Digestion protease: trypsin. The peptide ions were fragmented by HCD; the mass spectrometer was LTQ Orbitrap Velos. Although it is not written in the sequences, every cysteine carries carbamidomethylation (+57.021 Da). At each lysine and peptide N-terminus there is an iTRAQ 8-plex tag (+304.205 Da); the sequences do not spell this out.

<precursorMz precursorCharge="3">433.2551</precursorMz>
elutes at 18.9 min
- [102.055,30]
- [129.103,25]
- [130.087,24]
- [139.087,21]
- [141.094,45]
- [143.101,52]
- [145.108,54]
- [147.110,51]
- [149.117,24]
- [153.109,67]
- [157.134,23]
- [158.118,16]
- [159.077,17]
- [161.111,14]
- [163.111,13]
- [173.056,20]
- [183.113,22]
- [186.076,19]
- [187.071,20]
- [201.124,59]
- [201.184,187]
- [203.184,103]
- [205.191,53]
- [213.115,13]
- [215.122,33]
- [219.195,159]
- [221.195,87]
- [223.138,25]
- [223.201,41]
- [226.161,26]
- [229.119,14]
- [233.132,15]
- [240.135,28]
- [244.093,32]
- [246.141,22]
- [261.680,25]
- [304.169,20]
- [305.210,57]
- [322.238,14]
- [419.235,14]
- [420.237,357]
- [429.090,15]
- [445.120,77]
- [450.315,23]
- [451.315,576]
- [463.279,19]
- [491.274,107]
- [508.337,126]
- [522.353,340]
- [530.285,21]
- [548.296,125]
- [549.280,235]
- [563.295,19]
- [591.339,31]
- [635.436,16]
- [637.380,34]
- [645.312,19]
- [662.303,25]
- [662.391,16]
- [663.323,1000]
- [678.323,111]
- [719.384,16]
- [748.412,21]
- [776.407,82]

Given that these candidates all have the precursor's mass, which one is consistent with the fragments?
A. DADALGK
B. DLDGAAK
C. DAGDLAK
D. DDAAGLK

Result: C, DAGDLAK. Number of matched b and y ions: 5 for A, 6 for B, 10 for C and 3 for D.

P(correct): 0.99
Ions assigned:
173.056  int GD
201.124  int DL-CO
226.161  y1 2+
229.119  int DL
244.093  int AGD
261.680  y2 2+
305.210  tag ion
420.237  b1
451.315  y1
463.279  a2
491.274  b2
522.353  y2
530.285  b3-H2O
548.296  b3
635.436  y3
645.312  b4-H2O
663.323  b4
748.412  a5
776.407  b5